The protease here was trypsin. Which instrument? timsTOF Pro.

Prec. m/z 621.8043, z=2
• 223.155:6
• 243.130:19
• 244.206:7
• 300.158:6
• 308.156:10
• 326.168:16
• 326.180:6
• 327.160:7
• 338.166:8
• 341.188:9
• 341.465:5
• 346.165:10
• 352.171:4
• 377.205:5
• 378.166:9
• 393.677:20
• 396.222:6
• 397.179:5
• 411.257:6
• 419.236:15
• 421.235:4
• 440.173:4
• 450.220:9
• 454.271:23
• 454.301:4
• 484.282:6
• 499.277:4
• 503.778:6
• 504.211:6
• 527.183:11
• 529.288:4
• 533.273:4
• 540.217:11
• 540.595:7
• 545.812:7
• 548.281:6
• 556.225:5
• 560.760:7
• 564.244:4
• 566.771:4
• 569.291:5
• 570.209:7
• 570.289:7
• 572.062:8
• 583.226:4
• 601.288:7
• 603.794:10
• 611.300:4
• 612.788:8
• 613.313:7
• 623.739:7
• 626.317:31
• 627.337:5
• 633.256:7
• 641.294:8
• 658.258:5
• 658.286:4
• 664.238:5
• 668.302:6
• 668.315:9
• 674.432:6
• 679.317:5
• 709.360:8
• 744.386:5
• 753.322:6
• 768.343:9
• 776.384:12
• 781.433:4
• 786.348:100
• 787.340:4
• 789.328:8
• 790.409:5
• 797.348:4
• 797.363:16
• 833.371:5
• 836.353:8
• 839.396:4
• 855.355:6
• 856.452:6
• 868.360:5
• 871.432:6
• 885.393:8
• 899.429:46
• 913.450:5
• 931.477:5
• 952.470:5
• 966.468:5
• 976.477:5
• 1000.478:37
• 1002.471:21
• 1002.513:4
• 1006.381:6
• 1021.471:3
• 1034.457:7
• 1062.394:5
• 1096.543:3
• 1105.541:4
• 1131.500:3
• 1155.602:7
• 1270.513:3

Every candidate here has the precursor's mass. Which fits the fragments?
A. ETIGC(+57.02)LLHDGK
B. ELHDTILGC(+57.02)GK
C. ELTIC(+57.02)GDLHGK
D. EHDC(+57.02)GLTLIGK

Final answer: C, ELTIC(+57.02)GDLHGK. In terms of matched b and y ions, the counts are 2 for A, 3 for B, 9 for C and 0 for D.

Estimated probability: 90%
Competing matches: EITIC(+57.02)GDLHGK, 5%
Peaks accounted for for the first candidate: y3 (341.188), y4 (454.271), y5 (569.291), y6 (626.317), y7 (786.348), y7²⁺ (393.677), y8 (899.429), y8²⁺ (450.220), y9 (1000.478), b2 (243.130), b7 (789.328), y7-H2O (768.343), y10-H2O²⁺ (548.281), b3-H2O (326.168), b9-H2O (1021.471)